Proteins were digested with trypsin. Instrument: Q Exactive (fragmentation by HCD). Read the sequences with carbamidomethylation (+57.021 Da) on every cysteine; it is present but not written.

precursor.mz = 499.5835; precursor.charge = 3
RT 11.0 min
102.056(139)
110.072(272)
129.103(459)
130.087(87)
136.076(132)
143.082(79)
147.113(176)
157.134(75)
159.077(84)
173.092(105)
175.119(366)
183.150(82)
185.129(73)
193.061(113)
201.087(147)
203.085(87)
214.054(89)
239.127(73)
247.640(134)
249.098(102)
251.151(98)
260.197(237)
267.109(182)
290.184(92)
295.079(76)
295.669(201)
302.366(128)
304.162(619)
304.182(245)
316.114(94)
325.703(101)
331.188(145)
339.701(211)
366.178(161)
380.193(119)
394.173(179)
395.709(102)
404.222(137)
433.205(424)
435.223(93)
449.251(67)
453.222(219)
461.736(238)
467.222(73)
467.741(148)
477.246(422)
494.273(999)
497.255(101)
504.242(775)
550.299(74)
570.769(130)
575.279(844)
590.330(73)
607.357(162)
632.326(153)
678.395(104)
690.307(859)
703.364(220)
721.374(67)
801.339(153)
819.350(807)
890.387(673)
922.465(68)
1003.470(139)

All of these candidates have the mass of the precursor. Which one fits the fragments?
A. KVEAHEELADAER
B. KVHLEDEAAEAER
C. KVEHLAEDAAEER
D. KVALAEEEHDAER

Option: C; peptide: KVEHLAEDAAEER. Matches among the b and y ions: 3 for A, 10 for B, 20 for C and 2 for D.

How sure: 0.99
Peaks accounted for: 494.273: b4 | 690.307: y6 | 575.279: y5 | 819.350: y7 | 504.242: y4 | 890.387: y8 | 304.162: y2 | 433.205: y3 | 477.246: b4-17 | 175.119: y1 | 110.072: imm H | 304.182: b5^2 | 461.736: b8^2 | 453.222: b8-17^2 | 339.701: b6^2 | 295.669: b5-17^2 | 267.109: int(EH) | 607.357: b5 | 366.178: int(VEH) | 801.339: y7-18 | 201.087: int(AE) | 331.188: b6-17^2 | 1003.470: y9 | 102.056: imm E | 404.222: b7^2 | 247.640: b4^2 | 570.769: y10^2 | 380.193: int(EHL) | 173.092: int(AE-28) | 678.395: b6 | 395.709: b7-17^2 | 249.098: int(EH-18) | 497.255: b9^2 | 251.151: int(HL) | 316.114: int(AED) | 143.082: int(AA) | 157.134: int(LA-28) | 185.129: int(LA) | 590.330: b5-17 | 239.127: b4-17^2 | 922.465: b8